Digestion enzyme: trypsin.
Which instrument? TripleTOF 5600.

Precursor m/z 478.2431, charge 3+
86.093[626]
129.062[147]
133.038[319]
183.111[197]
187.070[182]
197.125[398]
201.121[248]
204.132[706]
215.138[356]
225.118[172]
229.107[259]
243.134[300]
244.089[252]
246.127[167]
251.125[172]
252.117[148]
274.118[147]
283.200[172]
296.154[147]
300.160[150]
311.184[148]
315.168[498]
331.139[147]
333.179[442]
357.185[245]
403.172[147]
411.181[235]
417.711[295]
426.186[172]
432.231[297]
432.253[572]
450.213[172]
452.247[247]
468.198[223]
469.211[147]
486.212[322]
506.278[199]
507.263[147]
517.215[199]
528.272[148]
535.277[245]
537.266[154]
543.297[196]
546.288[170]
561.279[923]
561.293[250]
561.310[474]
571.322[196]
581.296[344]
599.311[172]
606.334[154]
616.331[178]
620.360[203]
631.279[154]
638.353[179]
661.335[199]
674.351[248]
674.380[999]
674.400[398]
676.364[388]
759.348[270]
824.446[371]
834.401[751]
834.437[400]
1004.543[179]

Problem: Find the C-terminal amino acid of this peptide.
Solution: Lysine [K].

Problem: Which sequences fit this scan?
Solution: EIADGLC[Carbamidomethyl]LEVEGK
Certainty: 99%

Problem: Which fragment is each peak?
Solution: y2 at 204.132 | y3 at 333.179 | y4 at 432.253 | y5 at 561.293 | y6 at 674.380 | y7 at 834.401 | y7^2 at 417.711 | b2 at 243.134 | b5 at 486.212 | b6 at 599.311 | b7 at 759.348 | y3-H2O at 315.168 | b4-H2O at 411.181 | b6-H2O at 581.296 | a2 at 215.138 | internal IAD at 300.160

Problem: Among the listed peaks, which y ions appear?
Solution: y2, y3, y4, y5, y6 and y7.

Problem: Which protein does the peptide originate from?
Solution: Translationally-controlled tumor protein (TPT1, P13693), residues 22 to 34.